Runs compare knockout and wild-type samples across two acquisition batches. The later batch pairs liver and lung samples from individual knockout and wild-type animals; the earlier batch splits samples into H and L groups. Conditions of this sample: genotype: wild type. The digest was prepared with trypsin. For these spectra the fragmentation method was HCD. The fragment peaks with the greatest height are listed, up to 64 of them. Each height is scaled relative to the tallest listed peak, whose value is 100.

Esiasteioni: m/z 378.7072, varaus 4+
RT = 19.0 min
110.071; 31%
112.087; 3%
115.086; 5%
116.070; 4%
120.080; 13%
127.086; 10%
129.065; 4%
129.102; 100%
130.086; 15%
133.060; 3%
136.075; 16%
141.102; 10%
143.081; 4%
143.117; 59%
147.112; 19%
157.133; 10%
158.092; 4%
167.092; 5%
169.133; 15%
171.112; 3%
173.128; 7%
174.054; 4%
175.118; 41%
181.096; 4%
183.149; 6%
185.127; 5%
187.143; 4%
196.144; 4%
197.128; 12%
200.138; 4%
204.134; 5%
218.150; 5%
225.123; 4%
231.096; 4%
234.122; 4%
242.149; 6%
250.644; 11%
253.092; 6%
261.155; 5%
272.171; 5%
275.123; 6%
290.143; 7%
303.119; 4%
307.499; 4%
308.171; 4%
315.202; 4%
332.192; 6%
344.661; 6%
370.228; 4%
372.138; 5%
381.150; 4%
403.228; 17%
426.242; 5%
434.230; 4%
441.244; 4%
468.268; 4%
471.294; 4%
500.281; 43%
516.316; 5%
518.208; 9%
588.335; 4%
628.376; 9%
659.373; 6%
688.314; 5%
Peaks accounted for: 110.071: imm H; 112.087: imm R-NH3; 143.117: a1; 158.092: y1-NH3; 171.112: b1; 175.118: y1; 250.644: y4^2; 290.143: y2; 308.171: b2; 344.661: b5^2; 381.150: int HDQ; 403.228: y3; 468.268: y8-NH3^2; 500.281: y4; 518.208: int HHDQ; 628.376: y5; 688.314: b5
Candidates:
  (+57.02)-IHHDQPVKPLDR, 0.60
  IH(+57.02)HDQPVKPLDR, 0.20
  IHH(+57.02)DQPVKPLDR, 0.05
  other, 0.15
Neutral mass: 1510.800 Da